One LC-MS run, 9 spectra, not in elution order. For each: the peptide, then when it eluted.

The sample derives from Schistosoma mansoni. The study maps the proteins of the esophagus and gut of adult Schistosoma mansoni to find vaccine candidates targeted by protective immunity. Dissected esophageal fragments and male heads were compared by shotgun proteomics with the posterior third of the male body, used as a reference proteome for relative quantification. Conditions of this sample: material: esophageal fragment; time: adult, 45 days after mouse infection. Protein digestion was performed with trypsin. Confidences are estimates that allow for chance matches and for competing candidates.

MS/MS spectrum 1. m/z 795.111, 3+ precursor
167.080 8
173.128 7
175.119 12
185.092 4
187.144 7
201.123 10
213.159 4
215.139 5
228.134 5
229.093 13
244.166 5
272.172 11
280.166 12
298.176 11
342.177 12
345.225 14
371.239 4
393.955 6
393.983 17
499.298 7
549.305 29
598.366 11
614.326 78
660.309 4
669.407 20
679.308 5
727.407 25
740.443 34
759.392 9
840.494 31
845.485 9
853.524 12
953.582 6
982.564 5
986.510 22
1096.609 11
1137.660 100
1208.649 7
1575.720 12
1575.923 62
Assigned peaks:
175.119 y1 +R
345.225 y3 +AV
614.326 y6 +PGD
727.407 y7 +I
840.494 y8 +L
953.582 y9 +I
1137.660 y11 +PS
201.123 b2 +TV
660.309 b6
759.392 b7 +V
986.510 b9 +LN
1096.609 b21-NH3++
173.128 a2
167.080 internal PS-H2O
185.092 internal PS
213.159 internal VL
228.134 internal LN
280.166 internal PSI-H2O
298.176 internal PSI
Suggested sequence: TVKDSEVLNLFPSILIPGDAVR
Est. probability: 99%
RT (min): 76.5

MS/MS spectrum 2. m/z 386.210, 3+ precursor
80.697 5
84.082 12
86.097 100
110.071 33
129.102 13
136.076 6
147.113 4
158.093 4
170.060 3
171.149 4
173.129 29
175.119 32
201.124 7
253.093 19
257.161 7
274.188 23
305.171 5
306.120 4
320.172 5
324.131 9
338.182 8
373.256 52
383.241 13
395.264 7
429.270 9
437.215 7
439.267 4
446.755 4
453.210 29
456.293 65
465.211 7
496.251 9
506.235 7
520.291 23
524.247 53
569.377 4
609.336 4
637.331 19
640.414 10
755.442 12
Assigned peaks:
175.119 y1 +R
274.188 y2 +V
373.256 y3 +V
520.291 y4 +M(+15.99)
201.124 b2 +SL
338.182 b3 +H
453.210 b4 +D
524.247 b5 +A
637.331 b6 +I
158.093 y1-NH3
257.161 y2-NH3
456.293 y4-CH4SO
569.377 y5-CH4SO
640.414 y6-CH4SO
755.442 y7-CH4SO
320.172 b3-H2O
506.235 b5-H2O
173.129 a2
496.251 a5
609.336 a6
253.093 internal HD
324.131 internal HDA
437.215 internal LHDA
86.097 immonium L/I
110.071 immonium H
Suggested sequence: SLHDAIM(+15.99)VVR
Est. probability: 99%
RT (min): 35.1

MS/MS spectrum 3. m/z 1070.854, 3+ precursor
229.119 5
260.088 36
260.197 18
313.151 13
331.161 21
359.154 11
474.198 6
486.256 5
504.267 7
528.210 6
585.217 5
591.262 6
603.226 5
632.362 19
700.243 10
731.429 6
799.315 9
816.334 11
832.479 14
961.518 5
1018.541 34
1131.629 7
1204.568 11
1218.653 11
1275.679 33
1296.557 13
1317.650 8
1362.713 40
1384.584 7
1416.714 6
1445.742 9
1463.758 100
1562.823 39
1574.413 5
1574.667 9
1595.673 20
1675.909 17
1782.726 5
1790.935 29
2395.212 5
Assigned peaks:
260.197 y2 +IK
504.267 y4 +ED
632.362 y5 +K
731.429 y6 +V
832.479 y7 +T
961.518 y8 +E
1018.541 y9 +G
1131.629 y10 +L
1218.653 y11 +S
1275.679 y12 +G
1362.713 y13 +S
1463.758 y14 +T
1562.823 y15 +V
1675.909 y16 +L
1790.935 y17 +D
2395.212 y23
260.088 b3 +SDG
359.154 b4 +V
603.226 b6 +ED
816.334 b8 +NV
486.256 y4-H2O
1445.742 y14-H2O
585.217 b6-H2O
700.243 b7-NH3
799.315 b8-NH3
331.161 a4
229.119 internal VE
Suggested sequence: SDGVEDNVESTSSIDLVTSGSLGETVKEDIK
Est. probability: 99%
RT (min): 61.1

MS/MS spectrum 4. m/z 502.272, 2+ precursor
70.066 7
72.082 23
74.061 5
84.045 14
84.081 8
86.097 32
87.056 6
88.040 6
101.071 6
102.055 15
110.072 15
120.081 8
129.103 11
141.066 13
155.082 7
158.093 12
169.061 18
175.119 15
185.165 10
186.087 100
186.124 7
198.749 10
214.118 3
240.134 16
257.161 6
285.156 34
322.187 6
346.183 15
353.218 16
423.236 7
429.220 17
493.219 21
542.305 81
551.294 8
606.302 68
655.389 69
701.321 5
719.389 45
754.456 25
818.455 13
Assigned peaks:
175.119 y1 +R
346.183 y3 +GN
493.219 y4 +M(+15.99)
606.302 y5 +L
719.389 y6 +I
818.455 y7 +V
186.087 b2 +AN
285.156 b3 +V
429.220 y4-CH4SO
542.305 y5-CH4SO
655.389 y6-CH4SO
754.456 y7-CH4SO
169.061 b2-NH3
158.093 a2
257.161 a3
186.124 internal NV-CO
214.118 internal NV
72.082 immonium V
86.097 immonium L/I
87.056 immonium N
Suggested sequence: ANVILM(+15.99)GNR
Est. probability: 99%
RT (min): 28.6

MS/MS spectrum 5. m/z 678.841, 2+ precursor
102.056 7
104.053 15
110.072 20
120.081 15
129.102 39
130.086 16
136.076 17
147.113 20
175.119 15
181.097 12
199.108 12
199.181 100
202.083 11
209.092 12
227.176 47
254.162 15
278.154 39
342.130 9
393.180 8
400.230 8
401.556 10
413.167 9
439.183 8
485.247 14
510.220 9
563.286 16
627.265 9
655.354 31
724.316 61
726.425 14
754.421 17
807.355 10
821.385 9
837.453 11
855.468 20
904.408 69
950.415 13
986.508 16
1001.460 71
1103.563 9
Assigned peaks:
147.113 y1 +K
278.154 y2 +M
393.180 y3 +D
563.286 y5 +AV
807.355 y7 +ED
904.408 y8 +P
1001.460 y9 +P
227.176 b2 +LI
129.102 y1-H2O
130.086 y1-NH3
199.181 a2
342.130 internal PED
413.167 internal PEDA
439.183 internal PPED
510.220 internal PPEDA
627.265 internal PEDAVD
102.056 immonium E
104.053 immonium M
Suggested sequence: LIEPPEDAVDMK
Est. probability: 99%
RT (min): 45.5

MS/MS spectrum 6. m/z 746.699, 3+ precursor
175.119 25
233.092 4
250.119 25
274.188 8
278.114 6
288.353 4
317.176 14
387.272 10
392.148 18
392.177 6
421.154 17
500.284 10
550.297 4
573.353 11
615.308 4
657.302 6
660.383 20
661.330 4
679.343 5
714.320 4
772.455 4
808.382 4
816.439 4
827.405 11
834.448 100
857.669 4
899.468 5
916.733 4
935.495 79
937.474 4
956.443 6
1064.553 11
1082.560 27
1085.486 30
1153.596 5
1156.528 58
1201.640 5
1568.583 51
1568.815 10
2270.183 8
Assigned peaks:
175.119 y1 +R
274.188 y2 +V
387.272 y3 +L
573.353 y4 +W
660.383 y5 +S
834.448 y7 +SS
935.495 y8 +T
1082.560 y9 +F
1153.596 y10 +A
278.114 b2 +NY
657.302 b5 +ELH
714.320 b6 +G
827.405 b7 +L
956.443 b8 +E
1085.486 b9 +E
1156.528 b10 +A
816.439 y7-H2O
1064.553 y9-H2O
250.119 a2
Suggested sequence: NYELHGLEEAFTSSSWLVR
Est. probability: 99%
RT (min): 72.8

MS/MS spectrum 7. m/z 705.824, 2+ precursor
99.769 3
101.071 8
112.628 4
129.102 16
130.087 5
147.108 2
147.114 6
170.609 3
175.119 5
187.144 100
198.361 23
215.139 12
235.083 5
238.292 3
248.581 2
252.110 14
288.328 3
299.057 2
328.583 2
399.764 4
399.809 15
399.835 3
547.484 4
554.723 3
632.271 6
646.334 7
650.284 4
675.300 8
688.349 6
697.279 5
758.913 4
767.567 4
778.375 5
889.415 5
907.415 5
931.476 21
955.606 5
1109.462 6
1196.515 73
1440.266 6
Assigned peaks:
147.114 y1 +K
650.284 y5
778.375 y6 +K
907.415 y7 +E
1109.462 y9 +SD
1196.515 y10 +S
215.139 b2 +TI
889.415 b8
129.102 y1-H2O
130.087 y1-NH3
632.271 y5-H2O
187.144 a2
101.071 immonium Q
Suggested sequence: TISSDEKQDMEK
Est. probability: 99%
RT (min): 19.2

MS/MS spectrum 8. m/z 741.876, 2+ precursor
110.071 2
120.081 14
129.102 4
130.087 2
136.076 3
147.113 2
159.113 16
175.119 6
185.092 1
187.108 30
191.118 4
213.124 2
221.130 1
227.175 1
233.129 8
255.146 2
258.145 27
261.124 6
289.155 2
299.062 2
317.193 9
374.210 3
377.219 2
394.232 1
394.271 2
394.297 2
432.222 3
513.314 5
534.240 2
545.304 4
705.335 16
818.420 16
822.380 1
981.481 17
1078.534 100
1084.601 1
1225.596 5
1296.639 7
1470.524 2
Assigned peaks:
175.119 y1 +R
317.193 y3 +AA
432.222 y4 +D
545.304 y5 +I
705.335 y6 +C(+57.02)
818.420 y7 +L
981.481 y8 +Y
1078.534 y9 +P
1225.596 y10 +F
1296.639 y11 +A
187.108 b2 +SV
258.145 b3 +A
159.113 a2
233.129 internal PY-CO
261.124 internal PY
374.210 internal PYL
534.240 internal PYLC(+57.02)
120.081 immonium F
136.076 immonium Y
Suggested sequence: SVAFPYLC(+57.02)IDAAR
Est. probability: 99%
RT (min): 64.0

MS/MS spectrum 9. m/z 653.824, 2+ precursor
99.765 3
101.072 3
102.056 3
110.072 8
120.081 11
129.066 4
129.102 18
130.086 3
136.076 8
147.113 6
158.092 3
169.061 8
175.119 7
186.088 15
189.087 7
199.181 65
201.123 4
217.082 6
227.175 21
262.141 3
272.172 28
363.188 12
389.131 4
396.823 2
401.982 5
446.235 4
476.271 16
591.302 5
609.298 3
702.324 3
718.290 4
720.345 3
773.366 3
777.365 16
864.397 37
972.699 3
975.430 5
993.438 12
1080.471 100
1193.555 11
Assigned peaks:
147.113 y1 +K
262.141 y2 +D
363.188 y3 +T
476.271 y4 +L
591.302 y5 +D
720.345 y6 +E
777.365 y7 +G
864.397 y8 +S
993.438 y9 +E
1080.471 y10 +S
1193.555 y11 +L
227.175 b2 +IL
129.102 y1-H2O
130.086 y1-NH3
975.430 y9-H2O
199.181 a2
189.087 internal SE-CO
201.123 internal LS
217.082 internal SE
389.131 internal SGED
102.056 immonium E
Suggested sequence: ILSESGEDLTDK
Est. probability: 99%
RT (min): 34.6